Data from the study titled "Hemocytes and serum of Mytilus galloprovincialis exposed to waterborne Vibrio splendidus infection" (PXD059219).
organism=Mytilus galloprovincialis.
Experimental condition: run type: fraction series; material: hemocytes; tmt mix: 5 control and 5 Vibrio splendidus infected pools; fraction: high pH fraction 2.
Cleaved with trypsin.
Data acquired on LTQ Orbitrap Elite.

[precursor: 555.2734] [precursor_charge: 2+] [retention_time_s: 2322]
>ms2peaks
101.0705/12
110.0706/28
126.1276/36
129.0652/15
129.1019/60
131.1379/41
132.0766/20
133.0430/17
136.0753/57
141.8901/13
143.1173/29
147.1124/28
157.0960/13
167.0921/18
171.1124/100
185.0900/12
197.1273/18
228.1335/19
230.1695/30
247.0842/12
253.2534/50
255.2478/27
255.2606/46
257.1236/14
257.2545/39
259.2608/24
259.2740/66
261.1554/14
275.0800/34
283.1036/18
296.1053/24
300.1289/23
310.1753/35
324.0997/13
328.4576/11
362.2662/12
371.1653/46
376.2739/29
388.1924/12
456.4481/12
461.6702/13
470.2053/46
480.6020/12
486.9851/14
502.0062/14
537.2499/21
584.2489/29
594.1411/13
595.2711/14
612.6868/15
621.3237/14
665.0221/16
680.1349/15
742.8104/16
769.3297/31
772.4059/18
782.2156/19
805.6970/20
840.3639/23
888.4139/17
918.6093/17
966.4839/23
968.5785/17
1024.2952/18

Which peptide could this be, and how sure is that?
IGVAGQNC(+57.02)YK (prob. 99%)

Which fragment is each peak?
147.11 -> y1, 310.18 -> y2, 470.21 -> y3, 584.25 -> y4, 769.33 -> y6, 840.36 -> y7, 171.11 -> b2, 129.10 -> y1-H2O, 143.12 -> a2, 228.13 -> GVA internal, 257.12 -> AGQ internal, 300.13 -> GQN internal, 371.17 -> AGQN internal, 101.07 -> Q immonium, 133.04 -> C(cam) immonium, 136.08 -> Y immonium

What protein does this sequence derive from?
Triosephosphate isomerase (MGAL_10B024853, A0A8B6BTY3), residues 60 to 69; number of other genes with the same peptide: 1.

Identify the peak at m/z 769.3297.
The ion y6 gives the peak at m/z 769.3297; it corresponds to the last 6 residues (GQNCYK), charge 1+.

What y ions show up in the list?
y1, y2, y3, y4, y6 and y7.